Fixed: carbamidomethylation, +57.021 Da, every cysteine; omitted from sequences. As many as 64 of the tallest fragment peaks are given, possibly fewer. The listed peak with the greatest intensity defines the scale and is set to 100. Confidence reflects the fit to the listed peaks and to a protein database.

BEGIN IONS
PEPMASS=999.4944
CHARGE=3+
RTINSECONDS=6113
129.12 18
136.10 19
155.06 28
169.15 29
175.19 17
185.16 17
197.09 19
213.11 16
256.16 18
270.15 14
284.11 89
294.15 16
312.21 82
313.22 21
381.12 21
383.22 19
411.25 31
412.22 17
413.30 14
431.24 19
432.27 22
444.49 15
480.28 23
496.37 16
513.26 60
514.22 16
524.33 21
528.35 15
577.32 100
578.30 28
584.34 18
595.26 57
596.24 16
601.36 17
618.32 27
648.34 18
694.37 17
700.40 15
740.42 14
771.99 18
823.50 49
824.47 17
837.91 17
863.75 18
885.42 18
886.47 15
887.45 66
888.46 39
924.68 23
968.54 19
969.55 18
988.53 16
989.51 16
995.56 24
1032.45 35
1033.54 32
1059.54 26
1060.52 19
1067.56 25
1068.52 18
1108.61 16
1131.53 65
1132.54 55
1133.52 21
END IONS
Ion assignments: 294.15 (y2); 480.28 (y3); 577.32 (y4); 648.34 (y5); 887.45 (y8); 988.53 (y9); 1059.54 (y10); 432.27 (b3); 885.42 (b8); 1032.45 (b9); 1131.53 (b10); 863.75 (b16++); 129.12 (y1-H2O); 578.30 (y4 M+1); 888.46 (y8 M+1); 1060.52 (y10 M+1); 1132.54 (b10 M+1)
Candidate peptides:
* FM(ox)HPGDALFVPGEPVDVLATPAAAPWM(ox)K - fairly high, 90%
Precursor mass error: +0.0 ppm | Cleavages seen: 12 of 27 | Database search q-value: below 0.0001 | Measured neutral mass: 2995.461 Da | Order not shown by the fragments: F1-H3, P4-L8, P11-D16, V17-L18, P21-A23, M27-K28

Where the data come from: Organism: Mycolicibacterium smegmatis. Sample details: material: whole cells; medium: Middlebrook 7H9; time: mid-exponential phase (OD600 0.8); genotype: nagA deletion mutant. Proteolytic enzyme: trypsin. The data come from Orbitrap Fusion. Fragment masses are of low resolution, good to about 0.5 m/z.